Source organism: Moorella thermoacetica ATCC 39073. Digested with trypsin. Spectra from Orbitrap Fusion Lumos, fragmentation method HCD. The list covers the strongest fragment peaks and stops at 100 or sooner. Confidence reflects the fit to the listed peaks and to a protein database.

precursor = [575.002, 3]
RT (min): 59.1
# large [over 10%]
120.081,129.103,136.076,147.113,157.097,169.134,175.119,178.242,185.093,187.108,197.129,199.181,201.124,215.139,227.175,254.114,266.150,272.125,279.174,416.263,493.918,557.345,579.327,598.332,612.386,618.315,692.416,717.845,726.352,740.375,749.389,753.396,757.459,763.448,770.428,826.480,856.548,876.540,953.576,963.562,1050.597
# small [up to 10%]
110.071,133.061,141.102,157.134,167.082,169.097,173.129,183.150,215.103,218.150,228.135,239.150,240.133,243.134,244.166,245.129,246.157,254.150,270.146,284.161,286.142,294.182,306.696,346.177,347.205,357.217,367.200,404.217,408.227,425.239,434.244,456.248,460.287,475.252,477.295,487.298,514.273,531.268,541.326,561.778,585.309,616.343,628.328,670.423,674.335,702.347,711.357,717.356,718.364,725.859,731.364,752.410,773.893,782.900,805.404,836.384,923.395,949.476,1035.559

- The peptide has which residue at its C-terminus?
  R (arginine).

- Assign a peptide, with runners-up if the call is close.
  QKPFTPAPVSIPLTAR [very strong, 99%]

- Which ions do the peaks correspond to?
  120.081,imm(F)
169.097,b3-NH3++
175.119,y1
239.150,b2-H2O
240.133,b2-NH3
246.157,y2
266.150,int PAP
270.146,int TPA
279.174,y5++
284.161,int PVS
346.177,int PFT
347.205,y3
367.200,int TPAP
425.239,b8-H2O++
434.244,b8++
460.287,y4
475.252,b9-NH3++
477.295,y9++
557.345,y5
585.309,b5-NH3
670.423,y6
752.410,b7-H2O
753.396,b7-NH3
757.459,y7
770.428,b7
953.576,y9
1035.559,b10-H2O

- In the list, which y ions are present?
  y1, y2, y3, y4, y5, y6, y7 and y9.

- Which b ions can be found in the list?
  b7 and b8.

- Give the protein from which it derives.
  Stage 0 sporulation protein A homolog (Moth_0975, Q2RJU9), residues 145 to 160.